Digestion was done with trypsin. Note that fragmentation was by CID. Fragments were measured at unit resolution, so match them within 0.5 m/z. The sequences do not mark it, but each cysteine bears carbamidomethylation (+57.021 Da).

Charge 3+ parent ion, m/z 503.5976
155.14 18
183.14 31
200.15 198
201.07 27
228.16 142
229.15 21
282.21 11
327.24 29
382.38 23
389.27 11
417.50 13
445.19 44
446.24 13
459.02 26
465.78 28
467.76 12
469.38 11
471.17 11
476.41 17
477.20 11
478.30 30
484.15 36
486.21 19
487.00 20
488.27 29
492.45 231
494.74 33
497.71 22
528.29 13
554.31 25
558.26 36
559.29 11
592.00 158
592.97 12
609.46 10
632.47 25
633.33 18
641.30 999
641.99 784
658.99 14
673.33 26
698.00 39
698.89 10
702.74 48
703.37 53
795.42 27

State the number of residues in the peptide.
Residues: 12.

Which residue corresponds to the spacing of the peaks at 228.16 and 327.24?
Here the gap is 99.08, a match for valine (V) with its residue mass of 99.07.

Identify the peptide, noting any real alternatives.
NLVK[Label:13C(6)]TNCDLYEK[Label:13C(6)]
Confidence: very strong, 99%

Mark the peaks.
{"200.15": "a2", "228.16": "b2", "327.24": "b3", "445.19": "y3", "446.24": "y3 13C", "558.26": "y4", "559.29": "y4 13C", "592.00": "y9^2", "641.30": "y10^2", "673.33": "y5", "698.00": "y11^2"}

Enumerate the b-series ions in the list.
b2 and b3.

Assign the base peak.
The annotation at m/z 641.30 is y10^2, which stands for the last 10 residues (VKTNCDLYEK), charge 2+.

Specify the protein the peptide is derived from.
Albumin (Alb, P07724), residues 410 to 421.

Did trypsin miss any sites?
Zero.